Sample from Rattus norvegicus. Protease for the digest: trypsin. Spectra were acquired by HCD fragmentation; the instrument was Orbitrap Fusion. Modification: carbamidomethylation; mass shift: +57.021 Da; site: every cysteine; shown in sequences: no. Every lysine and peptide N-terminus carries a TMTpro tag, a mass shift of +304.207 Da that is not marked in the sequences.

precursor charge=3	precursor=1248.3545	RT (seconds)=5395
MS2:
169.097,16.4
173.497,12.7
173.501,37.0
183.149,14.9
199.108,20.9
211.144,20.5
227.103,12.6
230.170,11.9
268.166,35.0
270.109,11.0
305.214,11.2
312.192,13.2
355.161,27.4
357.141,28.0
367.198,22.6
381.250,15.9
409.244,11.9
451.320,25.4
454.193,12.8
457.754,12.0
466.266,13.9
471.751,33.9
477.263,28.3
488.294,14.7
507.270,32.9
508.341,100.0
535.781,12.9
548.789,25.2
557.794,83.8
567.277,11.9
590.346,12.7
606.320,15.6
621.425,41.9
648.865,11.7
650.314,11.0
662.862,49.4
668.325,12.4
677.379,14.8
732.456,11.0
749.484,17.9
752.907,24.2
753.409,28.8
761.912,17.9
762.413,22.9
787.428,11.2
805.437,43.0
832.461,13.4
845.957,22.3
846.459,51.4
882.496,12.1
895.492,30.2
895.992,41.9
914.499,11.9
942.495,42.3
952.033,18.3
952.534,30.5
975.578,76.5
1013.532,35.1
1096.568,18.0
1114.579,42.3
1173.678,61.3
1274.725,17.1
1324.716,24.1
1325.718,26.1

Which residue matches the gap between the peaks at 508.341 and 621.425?
The gap amounts to 113.084; the matching residue is leucine or isoleucine (L/I) at residue mass 113.084.

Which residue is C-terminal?
Lysine, i.e. K.

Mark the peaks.
y1 +K = 451.320 | y2 +G = 508.341 | y3 +I = 621.425 | y4 +Q = 749.484 | y6 +PE = 975.578 | y6++ = 488.294 | y8 +PT = 1173.678 | y9 +T = 1274.725 | b2 +GD = 477.263 | b3 +L = 590.346 | b4 +S = 677.379 | b5 +Q = 805.437 | b6 +H = 942.495 | b6++ = 471.751 | b7 +A = 1013.532 | b7++ = 507.270 | b8 +T = 1114.579 | b8++ = 557.794 | b9++ +P = 606.320 | b10 +L = 1324.716 | b10++ = 662.862 | b12++ +PT = 761.912 | b14++ +PA = 845.957 | b15++ +V = 895.492 | b16++ +L = 952.033 | y4-NH3 = 732.456 | b5-H2O = 787.428 | b8-H2O = 1096.568 | b8-H2O++ = 548.789 | b12-H2O++ = 752.907 | a6 = 914.499 | int(PA) = 169.097 | int(PL-CO) = 183.149 | int(TP) = 199.108 | int(PL) = 211.144 | int(PE) = 227.103 | int(PAV) = 268.166 | int(PGD) = 270.109 | int(TPL) = 312.192 | int(PEQ) = 355.161 | int(PGDS) = 357.141 | int(PTPA) = 367.198 | int(PAVL) = 381.250 | int(TPLP) = 409.244 | int(PGDSP) = 454.193 | int(PTPAV) = 466.266 | int(PGDSPI) = 567.277 | tag ion = 305.214 | b12-H2O++ M+1 = 753.409 | b12++ M+1 = 762.413 | b15++ M+1 = 895.992 | b16++ M+1 = 952.534 | b10 M+1 = 1325.718

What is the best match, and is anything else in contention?
GDLSQHATPLPTPAVLPGDSPITPTPEQIGK
Confidence in the match: near certain
Alternative assignments: none